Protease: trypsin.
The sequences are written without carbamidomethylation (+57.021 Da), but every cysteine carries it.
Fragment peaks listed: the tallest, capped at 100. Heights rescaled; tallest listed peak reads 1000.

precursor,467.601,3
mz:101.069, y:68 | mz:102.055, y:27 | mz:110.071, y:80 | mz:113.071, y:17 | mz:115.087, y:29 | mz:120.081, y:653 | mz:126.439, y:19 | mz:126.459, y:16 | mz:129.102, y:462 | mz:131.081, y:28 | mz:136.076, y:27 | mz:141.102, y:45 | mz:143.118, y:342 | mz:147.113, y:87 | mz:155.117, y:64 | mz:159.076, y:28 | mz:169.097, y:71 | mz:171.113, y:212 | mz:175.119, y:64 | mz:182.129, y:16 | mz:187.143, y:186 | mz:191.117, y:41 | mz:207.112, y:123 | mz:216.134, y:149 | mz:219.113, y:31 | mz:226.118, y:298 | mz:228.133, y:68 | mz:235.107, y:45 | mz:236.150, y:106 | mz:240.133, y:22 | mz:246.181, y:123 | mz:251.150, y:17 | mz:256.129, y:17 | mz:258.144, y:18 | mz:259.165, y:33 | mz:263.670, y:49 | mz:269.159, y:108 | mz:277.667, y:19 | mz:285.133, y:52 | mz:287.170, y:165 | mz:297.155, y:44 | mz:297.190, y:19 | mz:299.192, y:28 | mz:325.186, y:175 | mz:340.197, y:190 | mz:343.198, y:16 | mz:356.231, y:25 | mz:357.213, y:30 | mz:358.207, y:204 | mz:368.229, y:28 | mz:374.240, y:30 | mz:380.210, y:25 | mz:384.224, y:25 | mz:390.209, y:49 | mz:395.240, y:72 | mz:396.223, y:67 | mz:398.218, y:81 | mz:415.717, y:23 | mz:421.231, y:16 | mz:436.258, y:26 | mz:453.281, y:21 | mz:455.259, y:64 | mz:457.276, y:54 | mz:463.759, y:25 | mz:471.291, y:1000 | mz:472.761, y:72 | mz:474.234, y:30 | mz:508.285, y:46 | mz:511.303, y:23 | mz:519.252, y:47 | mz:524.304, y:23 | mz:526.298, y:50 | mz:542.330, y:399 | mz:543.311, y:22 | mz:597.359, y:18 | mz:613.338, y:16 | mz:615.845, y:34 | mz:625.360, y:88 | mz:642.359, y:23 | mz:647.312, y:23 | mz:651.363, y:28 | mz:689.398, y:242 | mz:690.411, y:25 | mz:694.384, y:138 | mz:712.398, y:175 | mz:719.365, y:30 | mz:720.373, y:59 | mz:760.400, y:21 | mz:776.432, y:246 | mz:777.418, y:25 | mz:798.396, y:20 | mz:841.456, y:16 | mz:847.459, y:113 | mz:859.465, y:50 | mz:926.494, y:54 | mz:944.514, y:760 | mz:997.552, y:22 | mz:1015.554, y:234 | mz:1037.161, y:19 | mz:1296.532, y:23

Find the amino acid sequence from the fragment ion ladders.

A precursor at m/z 467.601 with charge 3+ means a neutral mass of 1399.781 Da.

y series, read from the C-terminus, starting from water plus a proton (19.018):
y1 147.113: +128.095 = K
y2 246.181: +99.068 = V
y3 374.240: +128.059 = Q
y4 471.291: +97.051 = P
y5 542.330: +71.039 = A
y6 689.398: +147.068 = F
y7 776.432: +87.034 = S
y8 847.459: +71.027 = A
y9 944.514: +97.055 = P
y10 1015.554: +71.040 = A
From the last y ion to the whole peptide (MH+): 385.23 = a gap that this step does not resolve

With a proton (1.007) as the starting point, the b ladder from the N-terminus reads:
b2 171.113: +170.106 = maybe A + V, or G + L/I; order not shown
b3 258.144: +87.031 = S
b5 457.276: +199.132 = maybe A + K; order not shown
b7 625.360: +168.084 = maybe A + P; order not shown
b8 712.398: +87.038 = S
b9 859.465: +147.067 = F

Joining the ladders at b 258.144 and y 1015.554: 128.10 = K

From these steps alone: <170.106>SKAPASFAPQVK.

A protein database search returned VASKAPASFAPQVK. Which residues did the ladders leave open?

170.106 = VA (calculated 170.106)
Calculated mass 1399.782 Da; observed 1399.781 Da.

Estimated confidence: 99%
Ion assignments: 101.069: Q immonium, 120.081: F immonium, 129.102: y1-H2O, 131.081: AS-CO internal, 141.102: AP-CO internal, 143.118: a2, 147.113: y1, 159.076: AS internal, 169.097: AP internal, 171.113: b2, 191.117: FA-CO internal, 207.112: SF-CO internal, 216.134: SK internal, 219.113: FA internal, 226.118: PQ internal, 228.133: QV internal, 235.107: SF internal, 236.150: y4^2, 240.133: b3-H2O, 246.181: y2, 256.129: PAS internal, 258.144: b3, 269.159: ASK-H2O internal, 277.667: b6^2, 287.170: ASK internal, 297.155: APQ internal, 297.190: KAP internal, 325.186: PQV internal, 356.231: y3-H2O, 357.213: y3-NH3, 358.207: ASKA internal, 368.229: b4-H2O, 374.240: y3, 380.210: y7-NH3^2, 384.224: SKAP internal, 396.223: APQV internal, 421.231: b9-H2O^2, 453.281: y4-H2O, 457.276: b5, 463.759: y9-H2O^2, 471.291: y4, 472.761: y9^2, 474.234: PASFA internal, 508.285: y10^2, 542.330: y5, 615.845: y12^2, 625.360: b7, 642.359: y13-H2O^2, 651.363: y13^2, 689.398: y6, 694.384: b8-H2O, 712.398: b8, 776.432: y7, 841.456: b9-H2O, 847.459: y8, 859.465: b9, 944.514: y9, 997.552: y10-H2O, 1015.554: y10
Probably mixed in: HFILNEQETNR [z=3] - 175.119: y1, 285.133: b2, 390.209: y3, 398.218: b3, 511.303: b4, 519.252: y4, 647.312: y5